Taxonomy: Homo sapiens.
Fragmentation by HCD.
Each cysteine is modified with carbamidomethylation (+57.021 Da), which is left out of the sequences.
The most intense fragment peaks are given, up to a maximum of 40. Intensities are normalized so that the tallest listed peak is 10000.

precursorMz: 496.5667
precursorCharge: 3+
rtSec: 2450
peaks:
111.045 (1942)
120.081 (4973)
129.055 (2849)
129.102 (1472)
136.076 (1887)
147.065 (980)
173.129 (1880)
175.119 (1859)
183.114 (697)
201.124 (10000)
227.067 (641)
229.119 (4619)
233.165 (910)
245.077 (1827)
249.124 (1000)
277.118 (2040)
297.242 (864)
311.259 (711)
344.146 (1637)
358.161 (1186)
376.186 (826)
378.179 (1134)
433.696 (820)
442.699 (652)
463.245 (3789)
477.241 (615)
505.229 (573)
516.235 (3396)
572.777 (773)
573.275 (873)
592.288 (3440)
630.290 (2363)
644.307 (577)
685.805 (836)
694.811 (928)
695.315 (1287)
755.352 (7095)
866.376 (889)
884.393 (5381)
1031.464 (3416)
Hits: {"VEDLFEYEGCKV": "90%"}
Modifications: only the fixed ones
Elemental formula: C66H98N14O23S
Calculated mass: 1486.6650 Da
Error: +8.9 ppm
Bond coverage: 9 of 11
Stretches of unproven order: G9-K11
Ion assignments: imm. F (120.081); imm. Y (136.076); a2+ (201.124); int(ED-H2O) (227.067); b2+ (229.119); int(ED) (245.077); b3+ (344.146); y6++ (378.179); y7-H2O++ (433.696); y7++ (442.699); y4+ (463.245); y8++ (516.235); y9++ (572.777); y9++ isotope (573.275); y5+ (592.288); y10++ (630.290); b11++ (685.805); y11++ (694.811); y11++ isotope (695.315); y6+ (755.352); y7-H2O+ (866.376); y7+ (884.393); y8+ (1031.464)